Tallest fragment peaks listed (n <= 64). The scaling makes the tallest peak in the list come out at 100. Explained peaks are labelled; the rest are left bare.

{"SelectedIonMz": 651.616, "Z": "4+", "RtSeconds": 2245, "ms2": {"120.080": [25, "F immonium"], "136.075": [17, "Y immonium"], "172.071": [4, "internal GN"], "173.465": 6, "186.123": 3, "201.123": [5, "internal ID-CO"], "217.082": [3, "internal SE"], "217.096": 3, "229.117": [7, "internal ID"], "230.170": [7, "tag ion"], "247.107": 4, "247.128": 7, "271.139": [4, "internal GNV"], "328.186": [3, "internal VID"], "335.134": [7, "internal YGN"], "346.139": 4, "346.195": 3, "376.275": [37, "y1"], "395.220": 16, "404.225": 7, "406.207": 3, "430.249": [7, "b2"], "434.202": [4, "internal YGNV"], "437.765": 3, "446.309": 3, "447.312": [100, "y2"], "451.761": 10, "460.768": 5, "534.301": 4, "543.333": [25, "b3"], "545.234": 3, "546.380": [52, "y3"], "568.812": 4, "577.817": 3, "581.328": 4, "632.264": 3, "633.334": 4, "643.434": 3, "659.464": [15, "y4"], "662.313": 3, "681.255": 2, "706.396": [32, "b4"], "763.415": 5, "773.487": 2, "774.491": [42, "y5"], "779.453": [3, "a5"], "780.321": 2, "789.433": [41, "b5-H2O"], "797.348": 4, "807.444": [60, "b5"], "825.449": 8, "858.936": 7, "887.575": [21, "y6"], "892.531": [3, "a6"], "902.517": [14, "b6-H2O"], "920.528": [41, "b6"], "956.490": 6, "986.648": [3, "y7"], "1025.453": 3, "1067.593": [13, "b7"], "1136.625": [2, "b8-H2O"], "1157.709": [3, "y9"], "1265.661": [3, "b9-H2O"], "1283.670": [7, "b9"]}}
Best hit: [+229.1629]-EALYTIFSEYGNVIDIVAK[+229.1629]
Assignment confidence: very high
Mods: a TMT 6/10/11-plex tag on the N-terminus and a TMT 6/10/11-plex tag on K19
Monoisotopic mass: 2602.4300 Da
Intensity explained: 81%
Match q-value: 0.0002
Measured neutral mass: 2602.435 Da
Order taken from the database: E1-A2, S8-E9, G11-N12

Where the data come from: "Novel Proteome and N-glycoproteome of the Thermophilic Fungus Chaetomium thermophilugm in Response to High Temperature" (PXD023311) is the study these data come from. The sample comes from Thermochaetoides thermophila. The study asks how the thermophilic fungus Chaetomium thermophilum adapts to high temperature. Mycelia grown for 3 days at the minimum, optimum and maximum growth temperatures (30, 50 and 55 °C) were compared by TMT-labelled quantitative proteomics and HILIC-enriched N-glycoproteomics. Conditions of this sample: strain: CGMCC 3.17990; material: mycelium; medium: CCM medium; time: 3 days growth; temperature: 30, 50 and 55 °C mixed in one TMT set; fraction: 15. Protease for the digest: trypsin. Mass spectrometer Q Exactive Plus, fragmentation HCD.